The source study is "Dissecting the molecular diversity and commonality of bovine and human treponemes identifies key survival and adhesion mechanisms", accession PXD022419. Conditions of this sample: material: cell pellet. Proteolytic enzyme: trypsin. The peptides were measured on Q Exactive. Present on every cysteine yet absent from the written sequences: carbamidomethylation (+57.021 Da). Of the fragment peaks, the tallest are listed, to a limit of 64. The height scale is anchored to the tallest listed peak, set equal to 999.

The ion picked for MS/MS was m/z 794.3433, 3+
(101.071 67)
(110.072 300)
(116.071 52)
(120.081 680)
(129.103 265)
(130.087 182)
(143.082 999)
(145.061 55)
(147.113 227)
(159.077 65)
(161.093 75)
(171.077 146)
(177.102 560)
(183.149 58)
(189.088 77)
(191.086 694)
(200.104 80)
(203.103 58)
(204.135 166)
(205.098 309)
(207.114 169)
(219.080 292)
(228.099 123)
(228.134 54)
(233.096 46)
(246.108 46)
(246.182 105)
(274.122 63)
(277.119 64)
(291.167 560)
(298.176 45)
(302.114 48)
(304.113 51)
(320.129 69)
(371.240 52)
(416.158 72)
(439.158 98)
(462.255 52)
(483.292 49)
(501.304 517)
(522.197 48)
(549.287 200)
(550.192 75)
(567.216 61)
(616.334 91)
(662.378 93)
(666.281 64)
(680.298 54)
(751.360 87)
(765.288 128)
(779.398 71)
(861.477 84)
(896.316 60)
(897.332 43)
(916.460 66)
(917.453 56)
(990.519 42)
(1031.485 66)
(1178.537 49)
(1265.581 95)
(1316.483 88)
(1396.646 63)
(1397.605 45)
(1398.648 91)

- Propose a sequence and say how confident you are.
  SMTSGTGSFEMSFDHYDPISGK - secure, 99%

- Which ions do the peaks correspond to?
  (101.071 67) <n/a>
(110.072 300) <immonium H>
(116.071 52) <n/a>
(120.081 680) <immonium F>
(129.103 265) <y1-18>
(130.087 182) <y1-17>
(143.082 999) <n/a>
(145.061 55) <int. SG>
(147.113 227) <y1>
(159.077 65) <int. GT>
(161.093 75) <int. TS-28>
(171.077 146) <int. TS-18>
(177.102 560) <n/a>
(183.149 58) <n/a>
(189.088 77) <int. TS>
(191.086 694) <a2>
(200.104 80) <n/a>
(203.103 58) <n/a>
(204.135 166) <y2>
(205.098 309) <n/a>
(207.114 169) <n/a>
(219.080 292) <b2>
(228.099 123) <int. TSG-18>
(228.134 54) <n/a>
(233.096 46) <int. MT>
(246.108 46) <int. TSG>
(246.182 105) <n/a>
(274.122 63) <n/a>
(277.119 64) <int. FE>
(291.167 560) <y3>
(298.176 45) <int. PIS>
(302.114 48) <b3-18>
(304.113 51) <n/a>
(320.129 69) <b3>
(371.240 52) <n/a>
(416.158 72) <int. DHY>
(439.158 98) <n/a>
(462.255 52) <n/a>
(483.292 49) <y5-18>
(501.304 517) <y5>
(522.197 48) <n/a>
(549.287 200) <n/a>
(550.192 75) <n/a>
(567.216 61) <n/a>
(616.334 91) <y6>
(662.378 93) <n/a>
(666.281 64) <n/a>
(680.298 54) <n/a>
(751.360 87) <n/a>
(765.288 128) <n/a>
(779.398 71) <y7>
(861.477 84) <n/a>
(896.316 60) <n/a>
(897.332 43) <n/a>
(916.460 66) <y8>
(917.453 56) <n/a>
(990.519 42) <n/a>
(1031.485 66) <y9>
(1178.537 49) <y10>
(1265.581 95) <y11>
(1316.483 88) <n/a>
(1396.646 63) <n/a>
(1397.605 45) <n/a>
(1398.648 91) <n/a>
Another precursor seems to contribute: GFVQDDAHIFCTEAQISSEVK (3+), giving 205.098 b2, 246.182 y2, 462.255 y4, 549.287 y5, 662.378 y6, 990.519 y9